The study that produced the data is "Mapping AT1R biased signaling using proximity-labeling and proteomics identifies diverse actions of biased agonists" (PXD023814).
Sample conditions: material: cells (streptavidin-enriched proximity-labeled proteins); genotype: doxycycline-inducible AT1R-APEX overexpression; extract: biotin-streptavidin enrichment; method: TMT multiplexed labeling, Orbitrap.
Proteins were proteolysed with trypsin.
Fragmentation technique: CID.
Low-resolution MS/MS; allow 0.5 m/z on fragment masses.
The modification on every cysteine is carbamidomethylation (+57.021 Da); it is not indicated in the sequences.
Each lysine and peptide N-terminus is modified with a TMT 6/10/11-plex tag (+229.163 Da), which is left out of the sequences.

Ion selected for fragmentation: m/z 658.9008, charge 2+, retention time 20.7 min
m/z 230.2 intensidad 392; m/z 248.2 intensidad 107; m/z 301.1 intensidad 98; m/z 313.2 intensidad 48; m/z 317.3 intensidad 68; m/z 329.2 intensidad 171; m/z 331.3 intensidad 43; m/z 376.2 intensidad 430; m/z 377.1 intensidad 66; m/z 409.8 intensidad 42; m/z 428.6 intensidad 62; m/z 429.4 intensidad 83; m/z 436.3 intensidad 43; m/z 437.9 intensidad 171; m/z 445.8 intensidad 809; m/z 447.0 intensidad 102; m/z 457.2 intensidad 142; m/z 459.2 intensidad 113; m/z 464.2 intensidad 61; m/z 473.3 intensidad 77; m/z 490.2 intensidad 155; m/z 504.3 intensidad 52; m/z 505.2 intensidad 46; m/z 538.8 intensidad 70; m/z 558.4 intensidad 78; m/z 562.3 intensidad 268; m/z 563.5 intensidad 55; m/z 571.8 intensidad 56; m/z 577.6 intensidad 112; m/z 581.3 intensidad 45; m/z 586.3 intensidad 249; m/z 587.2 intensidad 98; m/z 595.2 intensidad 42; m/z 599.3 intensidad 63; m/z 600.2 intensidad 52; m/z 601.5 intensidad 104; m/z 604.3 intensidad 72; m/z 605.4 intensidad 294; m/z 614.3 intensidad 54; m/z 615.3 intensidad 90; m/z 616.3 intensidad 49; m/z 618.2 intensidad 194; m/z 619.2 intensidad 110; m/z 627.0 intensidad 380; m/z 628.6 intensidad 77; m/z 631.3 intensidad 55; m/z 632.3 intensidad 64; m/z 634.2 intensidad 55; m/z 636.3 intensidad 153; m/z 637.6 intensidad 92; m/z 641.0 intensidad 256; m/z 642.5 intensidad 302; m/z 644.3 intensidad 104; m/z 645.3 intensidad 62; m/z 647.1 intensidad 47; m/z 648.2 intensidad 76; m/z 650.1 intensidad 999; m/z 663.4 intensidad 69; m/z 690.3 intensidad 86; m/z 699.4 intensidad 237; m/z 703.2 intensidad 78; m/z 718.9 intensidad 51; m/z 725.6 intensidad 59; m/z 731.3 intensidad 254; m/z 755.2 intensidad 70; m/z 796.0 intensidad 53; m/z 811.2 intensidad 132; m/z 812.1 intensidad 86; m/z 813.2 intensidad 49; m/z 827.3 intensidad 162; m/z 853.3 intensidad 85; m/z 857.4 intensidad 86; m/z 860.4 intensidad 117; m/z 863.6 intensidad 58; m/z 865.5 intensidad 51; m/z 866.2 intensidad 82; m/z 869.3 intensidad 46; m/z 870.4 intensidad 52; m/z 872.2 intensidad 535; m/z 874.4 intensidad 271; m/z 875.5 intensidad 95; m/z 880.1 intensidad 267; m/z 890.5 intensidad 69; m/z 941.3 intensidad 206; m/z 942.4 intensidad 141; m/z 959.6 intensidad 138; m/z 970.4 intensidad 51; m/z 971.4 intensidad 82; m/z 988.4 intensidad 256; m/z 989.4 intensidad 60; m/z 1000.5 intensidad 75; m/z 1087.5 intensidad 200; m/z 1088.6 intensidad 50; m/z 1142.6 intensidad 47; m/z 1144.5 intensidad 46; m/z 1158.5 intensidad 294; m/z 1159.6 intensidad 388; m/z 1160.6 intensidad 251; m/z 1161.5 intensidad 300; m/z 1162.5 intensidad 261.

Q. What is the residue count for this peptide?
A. It contains 7 residues.

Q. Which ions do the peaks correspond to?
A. a1 at 301.1, b1 at 329.2, y1 at 376.2, y1 isotope at 377.1, b2 at 457.2, y2 at 490.2, a3 at 558.4, b3 at 586.3, b3 isotope at 587.2, y3 at 618.2, precursor-18^2+ at 650.1, b4 at 699.4, y4 at 731.3, b5 at 827.3, y5 at 860.4, b6 at 941.3, b6 isotope at 942.4, y6-18 at 970.4, y6-17 at 971.4, y6 at 988.4, y6 isotope at 989.4

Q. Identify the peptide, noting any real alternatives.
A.
1. VQELQNK (confidence 95%)

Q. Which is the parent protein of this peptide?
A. Copper-transporting ATPase 2 (ATP7B, P35670), residues 1252 to 1258; it is shared, with other genes numbering 1.

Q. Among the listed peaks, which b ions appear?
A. b1, b2, b3, b4, b5 and b6.

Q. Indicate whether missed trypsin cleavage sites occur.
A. Count: 0.